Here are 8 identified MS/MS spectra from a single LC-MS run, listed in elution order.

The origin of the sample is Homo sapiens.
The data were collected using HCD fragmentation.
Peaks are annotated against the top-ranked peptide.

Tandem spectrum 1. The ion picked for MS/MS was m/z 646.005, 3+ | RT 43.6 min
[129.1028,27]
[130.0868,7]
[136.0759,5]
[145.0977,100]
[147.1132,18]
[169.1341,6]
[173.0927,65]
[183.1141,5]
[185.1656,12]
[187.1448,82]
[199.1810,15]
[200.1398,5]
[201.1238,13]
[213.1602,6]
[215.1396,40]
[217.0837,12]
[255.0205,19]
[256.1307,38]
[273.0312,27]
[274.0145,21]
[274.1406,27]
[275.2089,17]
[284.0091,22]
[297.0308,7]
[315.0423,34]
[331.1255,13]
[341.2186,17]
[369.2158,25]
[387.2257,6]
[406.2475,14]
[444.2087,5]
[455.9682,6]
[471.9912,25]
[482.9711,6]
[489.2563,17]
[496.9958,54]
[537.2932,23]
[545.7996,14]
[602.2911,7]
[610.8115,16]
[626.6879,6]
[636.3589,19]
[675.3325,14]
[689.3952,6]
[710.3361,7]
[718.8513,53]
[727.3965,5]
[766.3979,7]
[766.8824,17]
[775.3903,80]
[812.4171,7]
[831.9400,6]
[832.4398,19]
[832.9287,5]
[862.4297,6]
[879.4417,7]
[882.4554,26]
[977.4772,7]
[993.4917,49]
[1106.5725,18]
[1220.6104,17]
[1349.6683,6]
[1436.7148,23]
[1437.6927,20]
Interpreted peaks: {"y1 +K": 147.11, "y2 +K": 275.21, "y3 +M": 406.25, "y4 +M": 537.29, "y5 +V": 636.36, "y7 +NE": 879.44, "y8 +N": 993.49, "y9 +L": 1106.57, "y10 +N": 1220.61, "y10²⁺": 610.81, "y11 +E": 1349.67, "y11²⁺": 675.33, "y12²⁺ +S": 718.85, "y13²⁺ +I": 775.39, "y14²⁺ +I": 831.94, "y15²⁺ +T": 882.46, "b2 +TA": 173.09, "b3 +T": 274.14, "b4 +I": 387.23, "y1-H2O": 129.10, "y1-NH3": 130.09, "y7-NH3": 862.43, "y10-NH3²⁺": 602.29, "y12-NH3²⁺": 710.34, "y13-H2O²⁺": 766.40, "y13-NH3²⁺": 766.88, "b3-H2O": 256.13, "b4-H2O": 369.22, "b8-H2O": 812.42, "a2": 145.10, "IS-H2O internal": 183.11, "TI-CO internal": 187.14, "IS internal": 201.12, "TI internal": 215.14, "SE internal": 217.08, "SEN internal": 331.13, "ISEN internal": 444.21}
Assignment: TATIISENLNNEVMMKK (confidence 0.99)

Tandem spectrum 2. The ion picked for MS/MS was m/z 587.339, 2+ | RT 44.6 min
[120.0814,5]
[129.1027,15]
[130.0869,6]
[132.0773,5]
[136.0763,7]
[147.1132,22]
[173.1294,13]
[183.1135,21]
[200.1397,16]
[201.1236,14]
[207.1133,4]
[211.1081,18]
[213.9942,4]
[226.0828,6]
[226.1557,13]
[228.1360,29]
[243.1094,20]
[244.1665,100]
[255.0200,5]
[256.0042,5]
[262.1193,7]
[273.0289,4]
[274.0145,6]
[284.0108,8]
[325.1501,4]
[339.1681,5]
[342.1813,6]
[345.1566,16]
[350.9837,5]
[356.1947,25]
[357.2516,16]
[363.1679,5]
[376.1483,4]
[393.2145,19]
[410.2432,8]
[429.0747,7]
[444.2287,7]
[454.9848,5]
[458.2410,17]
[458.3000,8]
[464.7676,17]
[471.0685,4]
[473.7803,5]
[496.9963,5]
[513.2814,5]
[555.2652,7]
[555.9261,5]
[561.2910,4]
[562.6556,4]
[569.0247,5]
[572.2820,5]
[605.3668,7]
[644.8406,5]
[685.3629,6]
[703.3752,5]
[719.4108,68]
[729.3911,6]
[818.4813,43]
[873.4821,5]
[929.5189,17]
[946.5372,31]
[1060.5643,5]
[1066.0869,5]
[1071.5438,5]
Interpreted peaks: {"y1 +K": 147.11, "y2 +P": 244.17, "y3 +L": 357.25, "y4 +T": 458.30, "y5 +F": 605.37, "y6 +N": 719.41, "y7 +V": 818.48, "y8 +Q": 946.54, "b2 +LN": 228.14, "b3 +Q": 356.19, "y1-H2O": 129.10, "y1-NH3": 130.09, "y2-H2O": 226.16, "y8-NH3": 929.52, "y8-H2O²⁺": 464.77, "b2-NH3": 211.11, "b3-NH3": 339.17, "a2": 200.14, "NQ internal": 243.11, "NF internal": 262.12, "NQV internal": 342.18, "NFT-H2O internal": 345.16, "NFT internal": 363.17, "imm F": 120.08}
Assignment: LNQVNFTLPK (confidence 0.99)

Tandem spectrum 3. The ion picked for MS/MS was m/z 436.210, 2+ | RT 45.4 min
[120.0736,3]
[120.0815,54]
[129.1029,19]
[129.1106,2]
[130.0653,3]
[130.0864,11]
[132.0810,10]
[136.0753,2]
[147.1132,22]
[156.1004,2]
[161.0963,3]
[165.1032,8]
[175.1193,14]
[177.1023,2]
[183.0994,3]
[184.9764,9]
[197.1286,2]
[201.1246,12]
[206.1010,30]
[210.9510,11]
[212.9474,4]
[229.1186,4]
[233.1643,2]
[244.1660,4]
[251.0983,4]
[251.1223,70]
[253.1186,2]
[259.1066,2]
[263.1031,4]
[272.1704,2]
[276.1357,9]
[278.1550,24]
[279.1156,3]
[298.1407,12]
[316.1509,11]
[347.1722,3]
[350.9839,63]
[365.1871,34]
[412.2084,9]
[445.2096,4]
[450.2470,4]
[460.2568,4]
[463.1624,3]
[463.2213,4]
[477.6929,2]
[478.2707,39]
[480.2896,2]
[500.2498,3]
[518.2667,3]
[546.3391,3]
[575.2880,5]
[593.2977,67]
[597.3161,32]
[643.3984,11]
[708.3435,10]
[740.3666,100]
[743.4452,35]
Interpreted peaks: {"y1 +K": 147.11, "y2 +M": 278.16, "y3 +S": 365.19, "y4 +L": 478.27, "y5 +D": 593.30, "y6 +F": 740.37, "b2 +MF": 279.12, "y1-H2O": 129.10, "y1-NH3": 130.09, "y3-H2O": 347.17, "y4-H2O": 460.26, "y5-H2O": 575.29, "a2": 251.12, "LS internal": 201.12, "DL internal": 229.12, "FD internal": 263.10, "DLS-H2O internal": 298.14, "DLS internal": 316.15, "FDLS internal": 463.22, "imm F": 120.08}
Assignment: MFDLSMK (confidence 0.99)

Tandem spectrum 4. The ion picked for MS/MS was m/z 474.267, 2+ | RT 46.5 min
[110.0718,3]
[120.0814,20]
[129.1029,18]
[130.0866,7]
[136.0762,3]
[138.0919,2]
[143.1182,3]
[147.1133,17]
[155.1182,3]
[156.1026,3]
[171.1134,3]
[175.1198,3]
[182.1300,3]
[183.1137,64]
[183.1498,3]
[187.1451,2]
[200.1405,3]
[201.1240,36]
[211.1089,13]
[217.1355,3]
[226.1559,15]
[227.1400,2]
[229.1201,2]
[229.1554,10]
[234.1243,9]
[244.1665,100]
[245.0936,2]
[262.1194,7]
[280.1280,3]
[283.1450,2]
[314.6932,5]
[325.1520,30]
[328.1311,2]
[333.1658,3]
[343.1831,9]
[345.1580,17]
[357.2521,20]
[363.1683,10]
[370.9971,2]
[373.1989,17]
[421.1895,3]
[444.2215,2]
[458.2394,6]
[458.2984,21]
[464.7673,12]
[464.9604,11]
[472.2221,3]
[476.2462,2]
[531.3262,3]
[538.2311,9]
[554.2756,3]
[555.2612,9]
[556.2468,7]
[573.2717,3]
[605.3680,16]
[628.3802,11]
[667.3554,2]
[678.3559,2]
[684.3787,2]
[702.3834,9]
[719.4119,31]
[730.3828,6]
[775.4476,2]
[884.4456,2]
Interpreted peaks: {"y1 +K": 147.11, "y2 +P": 244.17, "y3 +L": 357.25, "y4 +T": 458.30, "y5 +F": 605.37, "y6 +N": 719.41, "b2 +Q[+0.9840]V": 229.12, "y1-H2O": 129.10, "y1-NH3": 130.09, "y2-H2O": 226.16, "y2-NH3": 227.14, "y6-NH3": 702.38, "b2-H2O": 211.11, "b3-H2O": 325.15, "b4-H2O": 472.22, "b5-H2O": 573.27, "a2": 201.12, "NF-CO internal": 234.12, "NF internal": 262.12, "NFT-H2O internal": 345.16, "NFT internal": 363.17, "imm F": 120.08}
Assignment: Q[+0.9840]VNFTLPK (confidence 0.99)

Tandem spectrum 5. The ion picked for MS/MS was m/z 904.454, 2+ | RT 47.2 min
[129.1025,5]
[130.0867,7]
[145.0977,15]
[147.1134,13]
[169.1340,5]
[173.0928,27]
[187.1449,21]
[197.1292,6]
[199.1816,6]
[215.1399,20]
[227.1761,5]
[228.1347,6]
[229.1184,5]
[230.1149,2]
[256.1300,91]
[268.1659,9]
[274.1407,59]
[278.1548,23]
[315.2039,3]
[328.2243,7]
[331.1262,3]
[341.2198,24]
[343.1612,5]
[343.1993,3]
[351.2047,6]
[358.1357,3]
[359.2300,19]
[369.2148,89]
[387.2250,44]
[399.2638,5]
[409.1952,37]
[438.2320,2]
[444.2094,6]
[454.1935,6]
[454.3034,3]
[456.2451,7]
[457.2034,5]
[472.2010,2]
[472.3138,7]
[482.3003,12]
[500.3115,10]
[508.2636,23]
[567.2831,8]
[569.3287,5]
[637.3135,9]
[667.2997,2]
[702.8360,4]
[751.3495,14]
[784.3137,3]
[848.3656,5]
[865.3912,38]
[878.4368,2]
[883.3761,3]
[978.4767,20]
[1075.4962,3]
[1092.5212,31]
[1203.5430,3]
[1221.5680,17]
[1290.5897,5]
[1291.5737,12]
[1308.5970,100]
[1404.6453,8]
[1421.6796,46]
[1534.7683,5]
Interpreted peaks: {"y1 +K": 147.11, "y2 +M": 278.15, "y3 +M": 409.20, "y4 +V": 508.26, "y5 +E": 637.31, "y6 +N": 751.35, "y7 +N": 865.39, "y8 +L": 978.48, "y9 +N": 1092.52, "y10 +E": 1221.57, "y11 +S": 1308.60, "y12 +I": 1421.68, "y13 +I": 1534.77, "b2 +TA": 173.09, "b3 +T": 274.14, "b4 +I": 387.23, "b5 +I": 500.31, "y1-H2O": 129.10, "y1-NH3": 130.09, "y7-NH3": 848.37, "y9-NH3": 1075.50, "y10-H2O": 1203.54, "y11-H2O": 1290.59, "y11-NH3": 1291.57, "y12-NH3": 1404.65, "y12-NH3²⁺": 702.84, "b3-H2O": 256.13, "b4-H2O": 369.21, "b5-H2O": 482.30, "b6-H2O": 569.33, "a2": 145.10, "a4": 359.23, "a5": 472.31, "TI-CO internal": 187.14, "TI-H2O internal": 197.13, "II-CO internal": 199.18, "TI internal": 215.14, "II internal": 227.18, "NL internal": 228.13, "EV internal": 229.12, "TII internal": 328.22, "SEN internal": 331.13, "NEV internal": 343.16, "NNE internal": 358.14, "ATII internal": 399.26, "ISEN internal": 444.21, "NNEV internal": 457.20}
Assignment: TATIISENLNNEVMMK (confidence 0.99)

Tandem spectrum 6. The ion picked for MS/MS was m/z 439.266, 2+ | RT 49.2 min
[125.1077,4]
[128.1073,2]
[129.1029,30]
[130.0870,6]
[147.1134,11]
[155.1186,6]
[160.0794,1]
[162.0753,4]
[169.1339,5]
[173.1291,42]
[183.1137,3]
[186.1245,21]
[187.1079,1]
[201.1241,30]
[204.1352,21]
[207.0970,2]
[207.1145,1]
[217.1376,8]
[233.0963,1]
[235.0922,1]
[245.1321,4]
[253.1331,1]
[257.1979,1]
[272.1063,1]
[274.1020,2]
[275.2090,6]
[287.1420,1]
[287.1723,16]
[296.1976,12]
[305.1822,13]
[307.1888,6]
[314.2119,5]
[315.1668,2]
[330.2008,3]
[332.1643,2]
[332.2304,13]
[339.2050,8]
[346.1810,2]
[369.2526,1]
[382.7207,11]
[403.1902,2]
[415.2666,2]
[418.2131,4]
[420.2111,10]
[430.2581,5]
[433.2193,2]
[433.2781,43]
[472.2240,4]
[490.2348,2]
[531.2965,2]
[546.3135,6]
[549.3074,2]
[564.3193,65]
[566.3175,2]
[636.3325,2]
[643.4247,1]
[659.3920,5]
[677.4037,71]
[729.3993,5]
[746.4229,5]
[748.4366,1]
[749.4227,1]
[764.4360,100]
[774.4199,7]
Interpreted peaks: {"y1 +K": 147.11, "y2 +K": 275.21, "y3 +G": 332.23, "y4 +T": 433.28, "y5 +M": 564.32, "y6 +L": 677.40, "y6²⁺": 339.21, "y7 +S": 764.44, "y7²⁺": 382.72, "b2 +LS": 201.12, "b3 +L": 314.21, "y1-H2O": 129.10, "y1-NH3": 130.09, "y2-H2O": 257.20, "y4-H2O": 415.27, "y5-H2O": 546.31, "y6-H2O": 659.39, "y6-H2O²⁺": 330.20, "y7-H2O": 746.42, "b2-H2O": 183.11, "b3-H2O": 296.20, "a2": 173.13, "p-H2O²⁺": 430.26, "GK internal": 186.12, "LM-CO internal": 217.14, "MT internal": 233.10, "LM internal": 245.13, "TGK internal": 287.17, "SLM internal": 332.16, "LMT internal": 346.18, "MTGK internal": 418.21}
Assignment: LSLMTGKK (confidence 0.99)

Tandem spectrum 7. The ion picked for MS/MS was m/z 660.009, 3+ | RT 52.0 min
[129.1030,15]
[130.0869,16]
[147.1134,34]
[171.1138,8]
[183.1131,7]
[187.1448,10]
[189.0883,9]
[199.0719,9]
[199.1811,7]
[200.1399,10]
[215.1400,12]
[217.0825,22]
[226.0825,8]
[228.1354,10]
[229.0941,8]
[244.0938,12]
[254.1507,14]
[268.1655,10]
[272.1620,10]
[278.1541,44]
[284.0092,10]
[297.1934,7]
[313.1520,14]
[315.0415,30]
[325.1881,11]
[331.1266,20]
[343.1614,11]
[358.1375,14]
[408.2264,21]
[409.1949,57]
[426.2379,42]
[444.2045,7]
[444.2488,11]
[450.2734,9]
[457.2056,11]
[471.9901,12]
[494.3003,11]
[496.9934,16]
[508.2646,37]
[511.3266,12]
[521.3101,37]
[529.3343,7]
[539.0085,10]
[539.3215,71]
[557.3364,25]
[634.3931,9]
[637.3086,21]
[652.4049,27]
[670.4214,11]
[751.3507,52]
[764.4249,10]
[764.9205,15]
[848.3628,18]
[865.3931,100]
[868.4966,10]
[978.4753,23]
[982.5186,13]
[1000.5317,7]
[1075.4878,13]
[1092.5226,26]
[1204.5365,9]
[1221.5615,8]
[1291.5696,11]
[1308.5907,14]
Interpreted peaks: {"y1 +K": 147.11, "y2 +M": 278.15, "y3 +M": 409.19, "y4 +V": 508.26, "y5 +E": 637.31, "y6 +N": 751.35, "y7 +N": 865.39, "y8 +L": 978.48, "y9 +N": 1092.52, "y10 +E": 1221.56, "y11 +S": 1308.59, "b2 +LG": 171.11, "b3 +T": 272.16, "b5 +AT": 444.25, "b6 +I": 557.34, "b7 +I": 670.42, "b10 +SEN": 1000.53, "y1-H2O": 129.10, "y1-NH3": 130.09, "y7-NH3": 848.36, "y9-NH3": 1075.49, "y10-NH3": 1204.54, "y11-NH3": 1291.57, "b3-H2O": 254.15, "b4-H2O": 325.19, "b5-H2O": 426.24, "b6-H2O": 539.32, "b7-H2O": 652.40, "b10-H2O": 982.52, "a6": 529.33, "TI-CO internal": 187.14, "SE-CO internal": 189.09, "SE-H2O internal": 199.07, "NL-CO internal": 200.14, "TI internal": 215.14, "SE internal": 217.08, "EN-H2O internal": 226.08, "NL internal": 228.14, "NN internal": 229.09, "EN internal": 244.09, "SEN internal": 331.13, "NEV internal": 343.16, "NNE internal": 358.14, "NNEV internal": 457.21}
Assignment: LGTATIISENLNNEVMMK (confidence 0.99)

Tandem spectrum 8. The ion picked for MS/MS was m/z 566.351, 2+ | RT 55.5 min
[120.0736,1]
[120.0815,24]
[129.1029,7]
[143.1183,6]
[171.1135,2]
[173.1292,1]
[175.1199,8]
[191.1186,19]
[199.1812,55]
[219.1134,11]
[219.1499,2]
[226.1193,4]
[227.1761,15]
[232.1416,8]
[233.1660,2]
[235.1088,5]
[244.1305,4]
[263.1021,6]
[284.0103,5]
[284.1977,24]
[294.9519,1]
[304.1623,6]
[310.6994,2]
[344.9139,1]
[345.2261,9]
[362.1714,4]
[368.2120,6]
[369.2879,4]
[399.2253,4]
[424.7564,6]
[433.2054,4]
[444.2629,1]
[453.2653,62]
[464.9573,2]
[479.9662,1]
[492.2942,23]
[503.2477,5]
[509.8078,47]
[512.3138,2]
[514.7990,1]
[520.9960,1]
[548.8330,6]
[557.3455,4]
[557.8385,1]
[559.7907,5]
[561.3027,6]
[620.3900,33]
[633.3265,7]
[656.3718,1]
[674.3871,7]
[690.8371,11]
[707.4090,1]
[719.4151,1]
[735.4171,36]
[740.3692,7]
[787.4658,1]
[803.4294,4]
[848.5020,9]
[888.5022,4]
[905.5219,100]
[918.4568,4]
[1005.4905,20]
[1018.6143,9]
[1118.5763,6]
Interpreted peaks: {"y1 +R": 175.12, "y2 +G": 232.14, "y3 +L": 345.23, "y4 +F": 492.29, "y5 +K": 620.39, "y5²⁺": 310.70, "y6 +D": 735.42, "y6²⁺": 368.21, "y7 +L": 848.50, "y7²⁺": 424.76, "y8 +G": 905.52, "y8²⁺": 453.27, "y9 +L": 1018.61, "y9²⁺": 509.81, "b2 +LL": 227.18, "b3 +G": 284.20, "b5 +LD": 512.31, "y8-NH3": 888.50, "y8-H2O²⁺": 444.26, "a2": 199.18, "p-H2O²⁺": 557.35, "p-NH3²⁺": 557.84, "LG-CO internal": 143.12, "LG internal": 171.11, "DK internal": 244.13, "LGLD internal": 399.23, "imm F": 120.08}
Assignment: LLGLDKFLGR (confidence 0.99)